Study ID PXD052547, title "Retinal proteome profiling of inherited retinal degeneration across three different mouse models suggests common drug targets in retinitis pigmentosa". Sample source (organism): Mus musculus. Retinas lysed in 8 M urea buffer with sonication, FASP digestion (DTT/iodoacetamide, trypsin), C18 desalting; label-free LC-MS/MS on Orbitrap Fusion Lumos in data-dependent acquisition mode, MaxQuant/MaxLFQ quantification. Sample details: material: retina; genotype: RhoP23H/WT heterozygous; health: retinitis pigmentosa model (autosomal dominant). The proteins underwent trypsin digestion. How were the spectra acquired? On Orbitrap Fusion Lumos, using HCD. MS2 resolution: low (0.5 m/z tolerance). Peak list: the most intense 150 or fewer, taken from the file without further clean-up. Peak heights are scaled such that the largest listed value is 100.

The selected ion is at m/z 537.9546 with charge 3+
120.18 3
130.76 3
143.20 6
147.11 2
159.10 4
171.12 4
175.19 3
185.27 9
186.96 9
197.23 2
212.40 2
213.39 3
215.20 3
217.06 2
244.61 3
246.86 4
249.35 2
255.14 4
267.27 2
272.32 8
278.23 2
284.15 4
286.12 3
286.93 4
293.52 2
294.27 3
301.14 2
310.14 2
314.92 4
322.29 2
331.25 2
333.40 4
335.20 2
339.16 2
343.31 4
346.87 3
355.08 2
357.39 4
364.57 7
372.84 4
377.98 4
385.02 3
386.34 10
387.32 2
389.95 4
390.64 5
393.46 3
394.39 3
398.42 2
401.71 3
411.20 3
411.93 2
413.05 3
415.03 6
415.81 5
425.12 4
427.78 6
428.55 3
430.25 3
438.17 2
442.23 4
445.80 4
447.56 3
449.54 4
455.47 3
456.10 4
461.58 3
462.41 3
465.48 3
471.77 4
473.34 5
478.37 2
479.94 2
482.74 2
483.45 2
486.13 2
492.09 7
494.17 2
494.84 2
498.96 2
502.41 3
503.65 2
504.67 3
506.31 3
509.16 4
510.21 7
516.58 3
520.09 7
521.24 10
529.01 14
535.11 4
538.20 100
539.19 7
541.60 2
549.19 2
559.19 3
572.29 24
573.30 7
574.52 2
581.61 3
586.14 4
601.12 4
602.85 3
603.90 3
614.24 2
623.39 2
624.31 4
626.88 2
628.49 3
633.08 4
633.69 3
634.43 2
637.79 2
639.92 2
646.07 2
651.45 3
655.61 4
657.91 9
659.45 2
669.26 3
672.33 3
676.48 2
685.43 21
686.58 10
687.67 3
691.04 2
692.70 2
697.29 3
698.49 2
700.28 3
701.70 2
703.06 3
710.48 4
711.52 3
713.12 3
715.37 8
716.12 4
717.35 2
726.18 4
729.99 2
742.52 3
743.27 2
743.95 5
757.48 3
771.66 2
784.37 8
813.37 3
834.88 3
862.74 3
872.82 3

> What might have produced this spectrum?
VAVGSDADLVIWNPR
Conf.: high, 99%

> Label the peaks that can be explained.
572.29 [y4] | 685.43 [y5] | 386.34 [y3] | 686.58 [y5 13C] | 521.24 [b11(2+)] | 272.32 [y2] | 715.37 [b8] | 784.37 [y6] | 573.30 [y4 13C] | 159.10 [imm W] | 449.54 [y7(2+)] | 171.12 [b2] | 175.19 [y1] | 387.32 [y3 13C]